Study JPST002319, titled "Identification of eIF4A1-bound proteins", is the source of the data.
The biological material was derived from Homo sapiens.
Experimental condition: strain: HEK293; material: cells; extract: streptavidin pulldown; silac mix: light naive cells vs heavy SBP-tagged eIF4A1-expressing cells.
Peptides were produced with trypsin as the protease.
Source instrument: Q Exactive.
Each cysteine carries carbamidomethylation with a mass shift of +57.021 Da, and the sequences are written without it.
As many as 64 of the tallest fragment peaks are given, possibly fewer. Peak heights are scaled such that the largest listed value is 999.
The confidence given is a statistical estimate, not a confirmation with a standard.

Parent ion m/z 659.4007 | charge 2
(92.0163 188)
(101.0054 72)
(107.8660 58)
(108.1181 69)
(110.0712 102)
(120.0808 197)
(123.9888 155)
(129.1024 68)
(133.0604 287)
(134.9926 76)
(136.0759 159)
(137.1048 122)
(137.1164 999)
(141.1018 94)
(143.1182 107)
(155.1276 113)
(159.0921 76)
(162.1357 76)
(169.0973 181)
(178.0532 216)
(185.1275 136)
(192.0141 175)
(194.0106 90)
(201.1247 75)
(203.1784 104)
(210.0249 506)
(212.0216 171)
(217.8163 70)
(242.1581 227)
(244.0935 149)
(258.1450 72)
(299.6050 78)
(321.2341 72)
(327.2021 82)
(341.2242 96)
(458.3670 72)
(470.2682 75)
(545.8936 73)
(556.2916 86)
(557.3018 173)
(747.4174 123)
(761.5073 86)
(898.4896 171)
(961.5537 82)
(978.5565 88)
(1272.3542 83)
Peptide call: K[+8.0142]ALVDILSEVSK[+8.0142]
Conf.: confident, 99%
Mods: a heavy SILAC label on K1 and a heavy SILAC label on K12
Elemental formula: C46[13C]12H104N10[15N]4O19
Explained intensity: 30%
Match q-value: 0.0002
From protein: Myb-binding protein 1A (MYBBP1A, Q9BQG0)
Residues: 179-190
Species: Homo sapiens
Neutral mass: 1316.787 Da
Assigned peaks: 137.1164 y1-H2O, 155.1276 y1, 242.1581 y2, 321.2341 b3, 341.2242 y3, 470.2682 y4, 557.3018 y5, 761.5073 b7, 898.4896 y8